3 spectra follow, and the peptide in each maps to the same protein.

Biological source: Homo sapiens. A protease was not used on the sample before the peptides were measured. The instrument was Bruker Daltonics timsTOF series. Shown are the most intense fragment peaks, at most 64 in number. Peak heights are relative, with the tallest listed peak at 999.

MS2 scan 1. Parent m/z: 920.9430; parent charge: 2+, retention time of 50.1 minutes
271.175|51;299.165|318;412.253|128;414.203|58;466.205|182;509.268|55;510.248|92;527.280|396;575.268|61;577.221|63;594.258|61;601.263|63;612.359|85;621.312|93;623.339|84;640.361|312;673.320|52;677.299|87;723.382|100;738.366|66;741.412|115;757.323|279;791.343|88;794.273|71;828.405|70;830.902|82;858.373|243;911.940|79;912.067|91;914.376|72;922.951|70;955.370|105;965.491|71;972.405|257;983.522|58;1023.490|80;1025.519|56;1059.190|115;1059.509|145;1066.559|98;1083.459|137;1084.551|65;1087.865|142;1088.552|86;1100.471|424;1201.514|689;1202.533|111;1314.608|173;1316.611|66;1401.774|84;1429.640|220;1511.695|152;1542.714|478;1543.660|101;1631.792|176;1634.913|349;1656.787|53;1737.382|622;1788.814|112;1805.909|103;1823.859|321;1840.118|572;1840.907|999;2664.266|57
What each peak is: 466.205 y3 | 594.258 y4 | 757.323 y5 | 858.373 y6 | 972.405 y7 | 1100.471 y8 | 1201.514 y9 | 601.263 y9++ | 1314.608 y10 | 1429.640 y11 | 1542.714 y12 | 828.405 y13++ | 299.165 b3 | 412.253 b4 | 527.280 b5 | 640.361 b6 | 741.412 b7 | 983.522 b9 | 1084.551 b10 | 955.370 y7-NH3 | 1083.459 y8-NH3 | 509.268 b5-H2O | 510.248 b5-NH3 | 623.339 b6-NH3 | 723.382 b7-H2O | 965.491 b9-H2O | 1066.559 b10-H2O | 271.175 a3 | 612.359 a6 | 911.940 precursor-H2O++ | 1202.533 y9 isotope
Candidate: NAILDLTQNTYQHFY 99%

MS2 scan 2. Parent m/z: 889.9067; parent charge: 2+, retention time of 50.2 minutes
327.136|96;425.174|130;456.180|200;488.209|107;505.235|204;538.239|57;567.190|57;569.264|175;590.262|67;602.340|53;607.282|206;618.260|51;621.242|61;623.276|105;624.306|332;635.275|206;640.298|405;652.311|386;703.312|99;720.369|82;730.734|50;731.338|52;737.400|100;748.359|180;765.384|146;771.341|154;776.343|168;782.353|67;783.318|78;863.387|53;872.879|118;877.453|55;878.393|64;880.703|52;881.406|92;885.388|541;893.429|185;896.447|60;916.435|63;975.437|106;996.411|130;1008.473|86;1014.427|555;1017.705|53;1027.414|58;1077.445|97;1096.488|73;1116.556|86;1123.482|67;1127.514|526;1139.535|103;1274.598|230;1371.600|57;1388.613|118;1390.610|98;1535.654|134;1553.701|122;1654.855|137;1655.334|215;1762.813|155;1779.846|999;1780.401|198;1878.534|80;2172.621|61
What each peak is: 327.136 y3 | 456.180 y4 | 569.264 y5 | 640.298 y6 | 771.341 y7 | 885.388 y8 | 1014.427 y9 | 1127.514 y10 | 1274.598 y11 | 1388.613 y12 | 776.343 y13++ | 505.235 b4 | 652.311 b5 | 765.384 b6 | 1008.473 b8 | 1139.535 b9 | 623.276 y6-NH3 | 996.411 y9-H2O | 1371.600 y12-NH3 | 488.209 b4-NH3 | 635.275 b5-NH3 | 748.359 b6-NH3 | 624.306 a5 | 737.400 a6 | 881.406 precursor-NH3++ | 425.174 internal YNF
Candidate: LNYNFLENMALENHG 99%

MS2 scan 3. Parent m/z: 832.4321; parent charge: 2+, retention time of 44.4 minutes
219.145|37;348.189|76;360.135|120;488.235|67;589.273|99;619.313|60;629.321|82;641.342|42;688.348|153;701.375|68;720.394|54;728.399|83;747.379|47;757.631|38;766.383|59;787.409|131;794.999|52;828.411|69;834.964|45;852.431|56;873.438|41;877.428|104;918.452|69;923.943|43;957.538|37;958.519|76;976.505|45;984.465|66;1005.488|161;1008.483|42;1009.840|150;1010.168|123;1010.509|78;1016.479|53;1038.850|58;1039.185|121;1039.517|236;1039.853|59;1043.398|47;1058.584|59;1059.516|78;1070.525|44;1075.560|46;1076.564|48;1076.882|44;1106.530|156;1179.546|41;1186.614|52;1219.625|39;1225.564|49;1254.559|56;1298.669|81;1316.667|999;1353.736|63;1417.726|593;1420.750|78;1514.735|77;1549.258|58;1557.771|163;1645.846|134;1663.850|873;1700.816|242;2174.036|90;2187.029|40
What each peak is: 360.135 y3 | 488.235 y4 | 589.273 y5 | 688.348 y6 | 787.409 y7 | 918.452 y8 | 1005.488 y9 | 1106.530 y10 | 1219.625 y11 | 1316.667 y12 | 1417.726 y13 | 348.189 b3 | 877.428 b8 | 976.505 b9 | 1075.560 b10 | 701.375 b13++ | 1298.669 y12-H2O | 641.342 b6-H2O | 728.399 b7-H2O | 958.519 b9-H2O | 219.145 a2 | 1663.850 precursor | 629.321 internal PLTSMV | 1076.564 b10 isotope
Candidate: FVTPLTSMVVTKPED 99%

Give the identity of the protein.
Inter-alpha-trypsin inhibitor heavy chain H3 (ITIH3, Q06033).

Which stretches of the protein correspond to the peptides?
LNYNFLENMALENHG (431-445), NAILDLTQNTYQHFY (482-496), FVTPLTSMVVTKPED (594-608).

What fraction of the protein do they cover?
The sequence coverage is 45 of 890 residues, equal to 5%.